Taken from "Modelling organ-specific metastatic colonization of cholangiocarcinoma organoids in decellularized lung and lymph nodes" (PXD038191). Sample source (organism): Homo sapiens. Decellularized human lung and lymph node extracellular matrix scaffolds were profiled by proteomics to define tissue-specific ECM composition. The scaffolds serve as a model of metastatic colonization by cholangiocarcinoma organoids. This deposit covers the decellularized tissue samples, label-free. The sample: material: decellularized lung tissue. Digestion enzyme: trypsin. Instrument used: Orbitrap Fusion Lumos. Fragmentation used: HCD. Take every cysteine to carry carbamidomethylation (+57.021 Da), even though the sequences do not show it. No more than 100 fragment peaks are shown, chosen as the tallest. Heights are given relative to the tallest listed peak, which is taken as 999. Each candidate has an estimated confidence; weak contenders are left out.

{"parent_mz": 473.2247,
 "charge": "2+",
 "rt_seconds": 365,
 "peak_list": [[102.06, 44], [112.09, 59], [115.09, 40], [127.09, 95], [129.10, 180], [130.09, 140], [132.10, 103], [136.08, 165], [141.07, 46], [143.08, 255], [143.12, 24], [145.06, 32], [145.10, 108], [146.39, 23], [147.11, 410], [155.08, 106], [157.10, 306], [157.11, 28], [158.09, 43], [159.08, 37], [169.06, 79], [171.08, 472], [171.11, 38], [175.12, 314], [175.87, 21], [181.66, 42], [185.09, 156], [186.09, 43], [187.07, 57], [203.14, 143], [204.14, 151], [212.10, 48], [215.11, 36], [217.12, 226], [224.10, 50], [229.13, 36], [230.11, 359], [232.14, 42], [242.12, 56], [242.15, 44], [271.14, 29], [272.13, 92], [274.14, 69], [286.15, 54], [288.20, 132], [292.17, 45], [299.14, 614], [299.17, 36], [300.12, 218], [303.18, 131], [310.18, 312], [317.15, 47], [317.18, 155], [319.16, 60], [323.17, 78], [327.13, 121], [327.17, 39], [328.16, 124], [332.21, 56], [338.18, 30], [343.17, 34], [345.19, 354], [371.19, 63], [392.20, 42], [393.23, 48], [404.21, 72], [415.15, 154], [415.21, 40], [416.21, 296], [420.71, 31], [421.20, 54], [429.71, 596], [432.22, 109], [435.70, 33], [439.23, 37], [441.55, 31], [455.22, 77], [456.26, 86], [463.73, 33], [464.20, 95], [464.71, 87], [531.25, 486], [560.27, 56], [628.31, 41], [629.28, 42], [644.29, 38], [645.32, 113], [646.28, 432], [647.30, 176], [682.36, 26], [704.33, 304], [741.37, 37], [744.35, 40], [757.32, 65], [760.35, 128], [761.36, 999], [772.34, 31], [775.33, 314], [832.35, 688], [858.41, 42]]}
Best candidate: SPGGSQEQR (0.99)
Modifications: none
Elemental formula: C36H60N14O16
Calculated mass: 944.4312 Da
Error: +3.9 ppm
Intensity explained: 32%
Cleavages seen: 8 of 8
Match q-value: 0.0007
Source protein: Platelet-derived growth factor subunit B (PDGFB, P01127)
Taxon: Homo sapiens
Neutral mass: 944.435 Da
Order not shown by the fragments: none
Annotated peaks: 175.12 = y1; 303.18 = y2; 432.22 = y3; 560.27 = y4; 704.33 = y6; 761.36 = y7; 858.41 = y8; 429.71 = y8++; 185.09 = b2; 242.12 = b3; 299.14 = b4; 157.11 = y1-H2O; 158.09 = y1-NH3; 286.15 = y2-NH3; 272.13 = y4-NH3++; 420.71 = y8-H2O++; 421.20 = y8-NH3++; 224.10 = b3-H2O; 157.10 = a2; 271.14 = a4; 464.71 = precursor-NH3++; 212.10 = internal PGG; 102.06 = immonium E; 112.09 = immonium R-NH3